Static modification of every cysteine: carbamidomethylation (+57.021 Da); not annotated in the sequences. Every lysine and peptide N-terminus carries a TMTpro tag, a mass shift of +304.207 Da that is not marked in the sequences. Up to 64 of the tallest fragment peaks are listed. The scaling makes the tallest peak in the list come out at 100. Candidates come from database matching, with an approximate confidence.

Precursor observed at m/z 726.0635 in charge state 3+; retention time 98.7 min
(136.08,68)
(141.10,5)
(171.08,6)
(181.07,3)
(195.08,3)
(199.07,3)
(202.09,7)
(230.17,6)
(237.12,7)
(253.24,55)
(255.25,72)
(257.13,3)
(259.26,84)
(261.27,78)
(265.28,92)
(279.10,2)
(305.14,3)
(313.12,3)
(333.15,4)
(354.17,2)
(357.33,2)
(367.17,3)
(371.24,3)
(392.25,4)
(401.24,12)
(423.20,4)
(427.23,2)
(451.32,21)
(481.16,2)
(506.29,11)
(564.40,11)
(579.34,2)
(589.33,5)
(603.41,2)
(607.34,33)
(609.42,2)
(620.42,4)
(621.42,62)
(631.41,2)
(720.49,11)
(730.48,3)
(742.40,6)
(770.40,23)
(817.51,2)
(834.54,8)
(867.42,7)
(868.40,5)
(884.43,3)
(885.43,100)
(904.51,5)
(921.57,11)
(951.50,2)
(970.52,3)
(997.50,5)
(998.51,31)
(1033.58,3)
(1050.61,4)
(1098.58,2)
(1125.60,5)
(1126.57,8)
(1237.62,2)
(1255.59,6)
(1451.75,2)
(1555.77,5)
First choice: SNTYDLQESNVGLK [0.99]
Modifications: only the fixed ones
Calculated monoisotopic mass: 2175.1669 Da
Precursor error: +0.8 ppm
Backbone bonds with an ion: 13 of 13
Observed mass: 2175.169 Da
Assignments: Y immonium (136.08); int YD (279.10); b1 (392.25); y1 (451.32); b2 (506.29); y2 (564.40); a3 (579.34); b3-H2O (589.33); y3-H2O (603.41); b3 (607.34); y3 (621.42); y4 (720.49); a4 (742.40); b4 (770.40); y5-NH3 (817.51); y5 (834.54); b5-H2O (867.42); b5-NH3 (868.40); b5 (885.43); y6 (921.57); a6 (970.52); b6 (998.51); y7-NH3 (1033.58); y7 (1050.61); a7 (1098.58); b7 (1126.57)

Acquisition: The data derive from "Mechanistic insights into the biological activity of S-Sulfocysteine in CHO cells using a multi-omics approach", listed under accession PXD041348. Sampled organism(s): Cricetulus griseus. Sample conditions: run type: fraction series; strain: CHO-K1 GS; material: cells; extract: tryptic peptides, high pH reversed-phase fraction; fraction: fraction 2. The proteins underwent trypsin digestion. Note that the instrument was timsTOF Pro.